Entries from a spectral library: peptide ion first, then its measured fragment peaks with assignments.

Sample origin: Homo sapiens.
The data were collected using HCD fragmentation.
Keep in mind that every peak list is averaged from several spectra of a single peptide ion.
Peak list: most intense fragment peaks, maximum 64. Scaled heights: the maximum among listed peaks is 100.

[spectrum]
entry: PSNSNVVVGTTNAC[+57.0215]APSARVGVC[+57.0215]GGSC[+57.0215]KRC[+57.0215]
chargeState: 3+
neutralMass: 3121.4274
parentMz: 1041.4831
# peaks
133.043|7 <Imm-C(cam)>
157.097|6 <a2>
167.082|3 <b2-H2O>
178.054|6
178.064|4
179.049|3 <y1>
185.093|5 <b2>
202.083|4 <int. SN>
281.126|8 <b3-H2O>
299.136|14 <b3>
335.151|3 <y2>
368.159|5 <b4-H2O>
386.169|14 <b4>
415.196|5 <int. NSNV>
455.191|5
465.176|9
482.201|8 <b5-H2O>
483.185|19 <b5-NH3>
500.212|22 <b5>
502.228|3
514.264|3
554.260|7
564.245|6
565.227|6
571.286|14 <a6>
581.270|8 <b6-H2O>
582.254|29 <b6-NH3>
599.280|57 <b6>
605.749|3
653.328|3
663.313|3
664.299|4
670.354|6 <a7>
680.340|4 <b7-H2O>
681.323|14 <b7-NH3>
698.351|27 <b7>
769.425|3 <a8>
780.393|8 <b8-NH3>
797.419|14 <b8>
825.888|19 <y15++>
861.407|6 <y16++>
941.421|6 <y17++>
976.943|7 <y18++>
1029.813|3
1033.965|9 <y19++>
1035.484|6 <p-H2O+++>
1035.815|16 <p-NH3+++>
1084.487|15 <y20++>
1135.011|16 <y21++>
1154.522|3 <y22-H2O++>
1155.015|7 <y22-NH3++>
1163.522|95 <y22++>
1204.050|2 <y23-H2O++>
1204.550|9 <y23-NH3++>
1213.056|82 <y23++>
1253.589|2 <y24-H2O++>
1254.080|10 <y24-NH3++>
1262.591|100 <y24++>
1268.089|4
1312.126|23 <y25++>
1369.147|8 <y26++>
1412.663|4 <y27++>
1413.165|11 <y27++ 13C>
1513.704|3
Reliability: almost certain, 98%

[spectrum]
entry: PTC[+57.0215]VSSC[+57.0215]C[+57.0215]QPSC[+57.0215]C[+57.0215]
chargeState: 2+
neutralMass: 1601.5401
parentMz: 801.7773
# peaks
133.044|16 <Imm-C(cam)>
162.023|4
167.083|2 <int. PS-H2O>
171.114|2 <a2>
178.055|3
178.065|3
179.050|27 <y1>
185.093|3 <int. PS>
199.109|3 <b2>
236.104|2
248.072|11 <int. SC[+57.0215]>
260.108|2 <int. C[+57.0215]V>
268.130|3
279.136|3
289.098|6 <int. C[+57.0215]Q>
299.119|3
317.094|2
317.129|2
321.071|12 <y2-H2O>
322.055|8
327.114|17 <int. PSC[+57.0215]-H2O>
329.131|2 <int. C[+57.0215]VS-H2O>
339.081|56 <y2>
339.204|2
341.076|2
341.130|9 <b3-H2O>
345.125|12 <int. PSC[+57.0215]>
347.141|3 <int. C[+57.0215]VS>
359.141|16 <b3>
367.200|8
408.103|3 <y3-H2O>
426.114|14 <y3>
428.162|3
430.214|6 <a4>
436.099|3
449.130|6 <int. C[+57.0215]C[+57.0215]Q>
456.159|2
458.210|18 <b4>
505.157|7 <y4-H2O>
512.162|2
523.167|100 <y4>
525.165|5
527.231|5 <b5-H2O>
536.162|3 <int. SC[+57.0215]C[+57.0215]Q>
545.242|10 <b5>
596.255|3
605.180|2
614.263|3 <b6-H2O>
623.195|5
632.276|4 <b6>
633.216|6 <y5-H2O>
651.226|3 <y5>
722.263|2
774.297|3 <b7-H2O>
792.305|4 <b7>
809.336|2
861.326|2
882.291|2
952.337|3 <b8>
969.364|7
989.382|3
1052.402|2 <a9>
1062.387|3 <b9-H2O>
1080.397|10 <b9>
Reliability: almost certain, 99%

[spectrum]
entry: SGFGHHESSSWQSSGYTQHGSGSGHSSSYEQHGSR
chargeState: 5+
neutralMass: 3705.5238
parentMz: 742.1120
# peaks
101.071|22 <Imm-Q>
110.071|100 <Imm-H>
120.080|38 <Imm-F>
129.065|20
129.102|21
130.064|27
136.075|76 <Imm-Y>
147.076|24
147.112|16
157.060|15
159.091|88 <Imm-W>
167.092|16 <int. GH-CO>
175.118|28 <y1>
195.087|31 <int. GH>
214.081|24
319.171|16 <y3>
426.170|16
456.232|26 <y4>
498.205|16 <b10-H2O++>
500.224|17
584.293|21 <y5>
586.250|15 <y17+++>
609.258|14
623.269|20 <b6>
677.226|23
696.287|18
708.350|35
713.324|27 <y6>
725.290|18
733.878|17
752.309|22 <b7>
764.992|16 <y22+++>
794.000|16 <y23+++>
794.331|26 <y23+++ 13C>
797.356|38
801.833|20 <y16-NH3++>
810.341|46 <y16++>
824.323|15
825.346|16
831.017|24
835.365|16
870.362|16 <y17-NH3++>
876.398|16 <y7>
877.390|17 <y7 13C>
878.872|20 <y17++>
879.370|42
908.368|20 <b9-H2O>
919.412|15
934.886|15
963.425|25 <y8>
977.388|33
992.482|17
993.414|19 <y19++>
995.398|45 <b10-H2O>
1013.412|27 <b10>
1032.434|14 <y9-H2O>
1050.455|49 <y9>
1101.464|14
1120.469|16 <y10-NH3>
1137.489|69 <y10>
1175.603|20
1181.480|26 <b11-H2O>
1199.477|19 <b11>
1247.506|18
Reliability: almost certain, 99%

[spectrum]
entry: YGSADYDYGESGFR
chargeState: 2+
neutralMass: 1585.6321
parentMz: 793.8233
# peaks
120.080|19 <Imm-F>
136.075|40 <Imm-Y>
139.873|10
159.076|11
175.119|14 <y1>
180.477|10
192.102|25
211.525|10
221.093|25 <b2>
228.133|19
255.245|11
299.171|14
343.582|15
360.129|12
399.147|16
427.144|25
445.155|89
453.161|76
499.166|100
517.178|26
556.224|14
574.231|12
652.304|19 <y6>
710.959|13
815.367|24 <y7>
846.396|12
930.392|20 <y8>
1093.464|24 <y9>
1208.500|15 <y10>
1292.849|13
1466.716|12
Reliability: almost certain, 99%